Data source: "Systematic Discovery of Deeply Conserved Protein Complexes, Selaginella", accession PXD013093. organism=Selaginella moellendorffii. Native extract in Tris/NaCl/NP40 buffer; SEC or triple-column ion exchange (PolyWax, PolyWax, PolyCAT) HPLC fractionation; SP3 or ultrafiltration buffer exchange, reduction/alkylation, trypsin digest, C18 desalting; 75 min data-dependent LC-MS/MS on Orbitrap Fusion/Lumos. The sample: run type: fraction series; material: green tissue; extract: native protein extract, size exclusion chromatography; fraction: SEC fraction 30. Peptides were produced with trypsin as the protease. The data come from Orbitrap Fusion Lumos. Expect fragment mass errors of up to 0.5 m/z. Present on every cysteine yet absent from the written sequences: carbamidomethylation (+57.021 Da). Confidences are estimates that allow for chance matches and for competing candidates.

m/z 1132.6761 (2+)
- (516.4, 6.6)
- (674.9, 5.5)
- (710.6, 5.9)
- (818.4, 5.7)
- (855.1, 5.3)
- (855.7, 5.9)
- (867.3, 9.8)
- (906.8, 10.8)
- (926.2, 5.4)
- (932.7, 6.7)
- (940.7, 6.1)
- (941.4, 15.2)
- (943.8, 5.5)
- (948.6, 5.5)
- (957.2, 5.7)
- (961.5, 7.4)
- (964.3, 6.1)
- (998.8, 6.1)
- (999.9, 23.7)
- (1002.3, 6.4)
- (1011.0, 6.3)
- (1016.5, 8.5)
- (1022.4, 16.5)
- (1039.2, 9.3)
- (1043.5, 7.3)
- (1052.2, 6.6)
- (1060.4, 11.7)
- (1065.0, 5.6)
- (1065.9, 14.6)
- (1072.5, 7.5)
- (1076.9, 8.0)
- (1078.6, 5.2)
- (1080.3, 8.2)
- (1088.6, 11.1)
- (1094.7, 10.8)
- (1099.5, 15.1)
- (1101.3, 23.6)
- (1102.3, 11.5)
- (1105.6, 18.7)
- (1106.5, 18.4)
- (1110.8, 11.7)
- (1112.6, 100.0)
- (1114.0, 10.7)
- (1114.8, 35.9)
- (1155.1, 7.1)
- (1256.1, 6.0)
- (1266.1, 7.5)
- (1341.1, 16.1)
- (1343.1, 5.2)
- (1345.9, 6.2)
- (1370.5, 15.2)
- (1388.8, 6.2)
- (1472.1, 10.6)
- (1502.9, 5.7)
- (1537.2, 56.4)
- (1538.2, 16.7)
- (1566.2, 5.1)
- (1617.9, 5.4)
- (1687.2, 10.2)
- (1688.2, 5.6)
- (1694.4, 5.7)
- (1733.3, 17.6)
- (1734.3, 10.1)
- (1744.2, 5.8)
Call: LGLTFPVPVEVLPFAISPVLR (90%)
Modified residues: none
Monoisotopic mass: 2263.3344 Da
Error: +1.4 ppm
Intensity explained: 38%
Bond coverage: 7 of 20
Order taken from the database: L1-T4, P6-V7, P8-V9, E10-V11, P13-I16, S17-R21
Annotated peaks:
- (516.4, 6.6) = unassigned
- (674.9, 5.5) = unassigned
- (710.6, 5.9) = b(7)-H2O
- (818.4, 5.7) = unassigned
- (855.1, 5.3) = unassigned
- (855.7, 5.9) = unassigned
- (867.3, 9.8) = y(16)²⁺
- (906.8, 10.8) = b(9)-H2O
- (926.2, 5.4) = unassigned
- (932.7, 6.7) = unassigned
- (940.7, 6.1) = y(17)²⁺
- (941.4, 15.2) = unassigned
- (943.8, 5.5) = unassigned
- (948.6, 5.5) = unassigned
- (957.2, 5.7) = unassigned
- (961.5, 7.4) = unassigned
- (964.3, 6.1) = unassigned
- (998.8, 6.1) = unassigned
- (999.9, 23.7) = y(9)
- (1002.3, 6.4) = unassigned
- (1011.0, 6.3) = unassigned
- (1016.5, 8.5) = unassigned
- (1022.4, 16.5) = unassigned
- (1039.2, 9.3) = unassigned
- (1043.5, 7.3) = unassigned
- (1052.2, 6.6) = unassigned
- (1060.4, 11.7) = unassigned
- (1065.0, 5.6) = unassigned
- (1065.9, 14.6) = unassigned
- (1072.5, 7.5) = unassigned
- (1076.9, 8.0) = unassigned
- (1078.6, 5.2) = unassigned
- (1080.3, 8.2) = unassigned
- (1088.6, 11.1) = unassigned
- (1094.7, 10.8) = unassigned
- (1099.5, 15.1) = unassigned
- (1101.3, 23.6) = unassigned
- (1102.3, 11.5) = unassigned
- (1105.6, 18.7) = unassigned
- (1106.5, 18.4) = unassigned
- (1110.8, 11.7) = unassigned
- (1112.6, 100.0) = y(10)
- (1114.0, 10.7) = unassigned
- (1114.8, 35.9) = unassigned
- (1155.1, 7.1) = unassigned
- (1256.1, 6.0) = unassigned
- (1266.1, 7.5) = b(12)
- (1341.1, 16.1) = y(12)
- (1343.1, 5.2) = unassigned
- (1345.9, 6.2) = unassigned
- (1370.5, 15.2) = unassigned
- (1388.8, 6.2) = unassigned
- (1472.1, 10.6) = unassigned
- (1502.9, 5.7) = unassigned
- (1537.2, 56.4) = y(14)
- (1538.2, 16.7) = y(14) 13C
- (1566.2, 5.1) = unassigned
- (1617.9, 5.4) = unassigned
- (1687.2, 10.2) = unassigned
- (1688.2, 5.6) = unassigned
- (1694.4, 5.7) = b(16)
- (1733.3, 17.6) = y(16)
- (1734.3, 10.1) = y(16) 13C
- (1744.2, 5.8) = unassigned